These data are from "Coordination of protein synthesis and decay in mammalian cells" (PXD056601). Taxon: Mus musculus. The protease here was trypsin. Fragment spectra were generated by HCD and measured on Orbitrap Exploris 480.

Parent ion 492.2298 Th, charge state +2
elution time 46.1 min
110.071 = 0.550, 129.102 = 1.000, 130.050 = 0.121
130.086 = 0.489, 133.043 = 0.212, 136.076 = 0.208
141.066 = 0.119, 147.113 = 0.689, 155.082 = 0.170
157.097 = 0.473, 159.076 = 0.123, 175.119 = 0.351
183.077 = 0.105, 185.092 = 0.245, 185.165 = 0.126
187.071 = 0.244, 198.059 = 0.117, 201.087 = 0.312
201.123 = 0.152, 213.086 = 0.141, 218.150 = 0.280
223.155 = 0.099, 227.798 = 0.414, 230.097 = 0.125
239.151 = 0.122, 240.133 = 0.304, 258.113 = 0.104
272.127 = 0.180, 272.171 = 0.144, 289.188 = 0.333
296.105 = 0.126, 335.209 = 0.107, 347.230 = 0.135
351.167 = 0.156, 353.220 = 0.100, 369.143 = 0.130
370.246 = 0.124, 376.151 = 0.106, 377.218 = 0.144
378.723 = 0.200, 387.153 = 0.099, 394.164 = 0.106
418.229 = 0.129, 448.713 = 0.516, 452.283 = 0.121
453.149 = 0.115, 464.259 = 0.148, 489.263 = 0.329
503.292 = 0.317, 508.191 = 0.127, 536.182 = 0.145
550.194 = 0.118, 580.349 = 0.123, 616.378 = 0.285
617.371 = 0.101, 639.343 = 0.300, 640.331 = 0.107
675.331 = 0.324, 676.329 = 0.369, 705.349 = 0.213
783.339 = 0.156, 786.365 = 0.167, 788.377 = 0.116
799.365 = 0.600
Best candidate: SPC[Carbamidomethyl]YETVK [almost certain, 99%]
Modifications: carbamidomethylation on C3
Chemical formula: C42H66N10O15S
Calculated mass: 982.4430 Da
Error: +2.1 ppm
Share of listed intensity explained: 37%
Cleavages seen: 6 of 7
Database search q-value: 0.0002
Species: Mus musculus
Observed mass: 982.445 Da
Order not shown by the fragments: T6-V7
Annotation:
129.102: y1-H2O
130.086: y1-NH3
133.043: imm. C(cam)
136.076: imm. Y
147.113: y1
157.097: a2
185.092: b2
347.230: y3
376.151: int YET-H2O
394.164: int YET
448.713: y7++
508.191: b4
550.194: int PC[Carbamidomethyl]YE
639.343: y5
799.365: y6
Probably mixed in: QKIVQAEGEAEAAK, charge 3, m/z 491.26; its peaks: y2 218.150, y3 289.188, b3 370.246, y4 418.229, y7 675.331